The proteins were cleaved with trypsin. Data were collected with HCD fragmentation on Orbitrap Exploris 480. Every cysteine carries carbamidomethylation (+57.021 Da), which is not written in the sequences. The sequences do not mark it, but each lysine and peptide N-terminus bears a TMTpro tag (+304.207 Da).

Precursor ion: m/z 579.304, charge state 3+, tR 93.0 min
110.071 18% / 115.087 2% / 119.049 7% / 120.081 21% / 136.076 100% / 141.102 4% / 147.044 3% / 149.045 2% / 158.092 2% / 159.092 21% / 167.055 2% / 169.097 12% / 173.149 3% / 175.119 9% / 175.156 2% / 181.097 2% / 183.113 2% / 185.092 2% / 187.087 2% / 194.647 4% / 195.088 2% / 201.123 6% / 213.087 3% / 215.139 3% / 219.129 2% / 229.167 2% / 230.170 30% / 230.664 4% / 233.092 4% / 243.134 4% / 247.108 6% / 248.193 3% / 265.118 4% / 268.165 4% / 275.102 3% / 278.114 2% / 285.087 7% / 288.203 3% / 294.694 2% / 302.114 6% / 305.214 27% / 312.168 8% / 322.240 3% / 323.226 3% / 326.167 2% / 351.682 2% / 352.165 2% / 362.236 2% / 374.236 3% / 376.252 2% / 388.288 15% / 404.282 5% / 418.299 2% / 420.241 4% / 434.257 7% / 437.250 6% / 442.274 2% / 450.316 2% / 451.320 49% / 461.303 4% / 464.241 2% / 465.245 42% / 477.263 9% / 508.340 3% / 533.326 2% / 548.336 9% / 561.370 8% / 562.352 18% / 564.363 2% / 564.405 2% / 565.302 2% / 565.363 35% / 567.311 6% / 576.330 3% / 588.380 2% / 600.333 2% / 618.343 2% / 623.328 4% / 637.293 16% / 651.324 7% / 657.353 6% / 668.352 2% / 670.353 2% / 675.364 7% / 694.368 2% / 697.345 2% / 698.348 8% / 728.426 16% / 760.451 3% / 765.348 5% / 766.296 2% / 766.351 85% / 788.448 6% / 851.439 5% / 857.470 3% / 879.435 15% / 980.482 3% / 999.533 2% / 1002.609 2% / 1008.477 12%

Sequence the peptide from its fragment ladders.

With a charge of 3+, the precursor at m/z 579.304 amounts to 1734.890 Da as a neutral molecule.

We read the y series from the C-terminus, starting from water plus a proton (19.018):
y1 451.320: +432.302 = K(+304.21)
y2 565.363: +114.043 = N
y3 728.426: +163.063 = Y
y4 857.470: +129.044 = E
Delta mass, final y ion to intact peptide (MH+): 878.43 = an unassigned stretch

b ions: N-terminus first, starting mass one proton (1.007):
b1 465.245: +464.238 = C(+57.02) with the terminal +304.21
b2 651.324: +186.079 = W
b3 766.351: +115.027 = D
b4 879.435: +113.084 = L/I
b5 1008.477: +129.042 = E
Last b ion to whole peptide (MH+, less water): 709.41 = an unassigned stretch

Matched peptide: CWDLEYNK. Calculated mass: 1734.890 Da. The masses do not tell L from I, so that choice is not read from the ladders.

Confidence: confident, 99%
Fragment assignments: y1+ 451.320 | y2+ 565.363 | y3+ 728.426 | y4+ 857.470 | b1+ 465.245 | b2+ 651.324 | b3+ 766.351 | b4+ 879.435 | b5+ 1008.477 | y2-NH3+ 548.336 | y5-NH3++ 477.263 | a1+ 437.250 | a2+ 623.328 | a4+ 851.439 | a5+ 980.482 | internal LE-CO 215.139 | internal LE 243.134 | internal YN 278.114 | internal WD 302.114 | immonium Y 136.076 | immonium W 159.092 | cleaved tag 305.214